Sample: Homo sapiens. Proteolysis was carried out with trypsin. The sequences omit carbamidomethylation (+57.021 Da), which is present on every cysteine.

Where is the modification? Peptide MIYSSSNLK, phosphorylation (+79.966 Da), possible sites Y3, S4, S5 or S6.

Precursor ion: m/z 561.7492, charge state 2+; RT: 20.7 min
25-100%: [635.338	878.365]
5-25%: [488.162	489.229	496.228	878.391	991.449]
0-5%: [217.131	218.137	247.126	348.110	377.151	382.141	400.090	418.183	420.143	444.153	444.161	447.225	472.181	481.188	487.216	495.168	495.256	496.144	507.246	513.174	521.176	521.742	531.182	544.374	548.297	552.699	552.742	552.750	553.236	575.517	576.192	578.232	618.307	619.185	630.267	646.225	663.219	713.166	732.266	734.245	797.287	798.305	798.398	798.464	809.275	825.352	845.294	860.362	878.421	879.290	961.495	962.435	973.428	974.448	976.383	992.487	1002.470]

The location is Y3: MIY[Phospho]SSSNLK. The observation of b3 at 488.162 and y6 at 635.338 is consistent with Y3 and inconsistent with S4. With the modification on Y3 there is a fit to b3 at 488.162, y5 at 548.297 and y6 at 635.338; with it on S5 there is not. With the modification on Y3 there is a fit to b3 at 488.162, y5 at 548.297 and y6 at 635.338; with it on S6 there is not.

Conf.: 0.99
Fragment assignments: 444.15 [int(IY[Phospho]S)], 488.16 [b3], 496.23 [y8++], 531.18 [int(IY[Phospho]SS)], 548.30 [y5], 552.74 [precursor-H2O++], 553.24 [precursor-NH3++], 618.31 [y6-NH3], 635.34 [y6], 845.29 [b7-H2O], 860.36 [y7-H2O], 878.37 [y7], 973.43 [y8-H2O], 976.38 [b8], 991.45 [y8]